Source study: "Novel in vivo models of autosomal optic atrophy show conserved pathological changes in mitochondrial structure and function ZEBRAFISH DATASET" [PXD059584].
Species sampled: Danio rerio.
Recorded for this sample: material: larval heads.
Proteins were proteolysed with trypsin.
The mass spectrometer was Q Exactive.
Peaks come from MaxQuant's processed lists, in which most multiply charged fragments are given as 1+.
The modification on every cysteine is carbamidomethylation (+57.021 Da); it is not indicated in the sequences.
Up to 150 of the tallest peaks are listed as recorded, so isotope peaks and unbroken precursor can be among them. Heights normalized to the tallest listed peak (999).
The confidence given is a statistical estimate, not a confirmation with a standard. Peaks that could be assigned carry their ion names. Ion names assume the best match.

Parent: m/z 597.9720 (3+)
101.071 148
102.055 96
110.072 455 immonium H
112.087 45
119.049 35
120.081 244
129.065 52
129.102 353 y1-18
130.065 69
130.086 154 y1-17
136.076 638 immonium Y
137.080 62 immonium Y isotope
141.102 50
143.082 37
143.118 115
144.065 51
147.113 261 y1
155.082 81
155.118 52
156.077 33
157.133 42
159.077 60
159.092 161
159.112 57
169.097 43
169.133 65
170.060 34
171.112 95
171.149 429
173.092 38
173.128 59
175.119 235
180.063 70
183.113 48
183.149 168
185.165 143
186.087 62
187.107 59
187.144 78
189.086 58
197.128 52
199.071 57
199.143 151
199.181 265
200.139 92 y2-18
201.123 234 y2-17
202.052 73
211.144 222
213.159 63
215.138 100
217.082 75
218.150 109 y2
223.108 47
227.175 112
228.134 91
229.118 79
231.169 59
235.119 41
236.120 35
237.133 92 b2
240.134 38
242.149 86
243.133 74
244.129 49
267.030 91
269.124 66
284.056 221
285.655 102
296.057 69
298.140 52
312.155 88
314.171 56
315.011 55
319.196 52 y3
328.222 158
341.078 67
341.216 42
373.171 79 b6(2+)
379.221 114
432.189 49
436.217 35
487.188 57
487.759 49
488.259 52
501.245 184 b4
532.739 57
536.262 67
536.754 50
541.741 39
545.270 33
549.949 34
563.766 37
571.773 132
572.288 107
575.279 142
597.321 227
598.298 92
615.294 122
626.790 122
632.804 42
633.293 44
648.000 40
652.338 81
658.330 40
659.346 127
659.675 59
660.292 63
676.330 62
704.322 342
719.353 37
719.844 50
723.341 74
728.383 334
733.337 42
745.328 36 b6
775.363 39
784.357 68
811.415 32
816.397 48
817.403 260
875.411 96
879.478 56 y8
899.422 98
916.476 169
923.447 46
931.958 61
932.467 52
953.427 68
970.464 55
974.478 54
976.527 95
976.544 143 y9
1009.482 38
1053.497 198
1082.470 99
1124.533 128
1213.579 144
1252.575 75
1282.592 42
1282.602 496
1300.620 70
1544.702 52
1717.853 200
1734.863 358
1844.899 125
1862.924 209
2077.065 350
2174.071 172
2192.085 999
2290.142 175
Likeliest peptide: VHYTPM[Oxidation]APGNYIITAK, 90%
Theoretical neutral mass: 1790.9025 Da
Share of listed intensity explained: 17%
Source protein: Filamin-B isoform X1 (flnba, A0AC58GU10)
Position in protein: 2441-2456
Species: Danio rerio
Neutral mass: 1790.894 Da
Apparently also in the isolation window: KIEEDLM[Oxidation]VIEDQNAK [z=3] - 575.279: y5; 615.294: b5; 704.322: y6; 728.383: b6; 817.403: y7; 875.411: b7; 916.476: y8; 974.478: b8